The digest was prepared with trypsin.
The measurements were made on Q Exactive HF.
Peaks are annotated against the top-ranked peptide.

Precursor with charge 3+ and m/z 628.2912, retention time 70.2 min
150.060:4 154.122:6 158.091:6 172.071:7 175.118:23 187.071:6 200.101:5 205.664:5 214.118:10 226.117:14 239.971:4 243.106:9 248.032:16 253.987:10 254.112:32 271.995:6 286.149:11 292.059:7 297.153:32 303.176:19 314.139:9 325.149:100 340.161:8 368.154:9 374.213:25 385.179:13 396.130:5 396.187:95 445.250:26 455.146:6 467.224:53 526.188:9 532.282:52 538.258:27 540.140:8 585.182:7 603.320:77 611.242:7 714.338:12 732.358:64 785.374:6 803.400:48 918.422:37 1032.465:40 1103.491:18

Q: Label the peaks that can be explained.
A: 175.118 [y1], 303.176 [y3], 374.213 [y4], 445.250 [y5], 532.282 [y6], 603.320 [y7], 732.358 [y8], 803.400 [y9], 918.422 [y10], 1032.465 [y11], 1103.491 [y12], 254.112 [b3], 325.149 [b4], 396.187 [b5], 467.224 [b6], 538.258 [b7], 158.091 [y1-NH3], 286.149 [y3-NH3], 226.117 [a3], 297.153 [a4], 172.071 [GN internal], 187.071 [DA internal], 200.101 [AAG internal], 214.118 [AAA internal], 243.106 [AGN internal]

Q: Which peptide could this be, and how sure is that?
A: [Gln->pyro-Glu]-QAAAAAAAGNANDAEASAAGAR
ID confidence: 99%
Alternative assignments: n/a

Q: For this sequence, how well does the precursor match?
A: The calculated value is m/z 628.2928, and the resulting error is -2.5 ppm.

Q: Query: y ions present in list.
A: y1, y3, y4, y5, y6, y7, y8, y9, y10, y11 and y12.

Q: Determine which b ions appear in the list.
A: b3, b4, b5, b6 and b7.

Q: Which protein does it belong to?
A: Uncharacterized protein (CHLRE_12g532650v5, A0A2K3D4Y1), residues 651 to 672.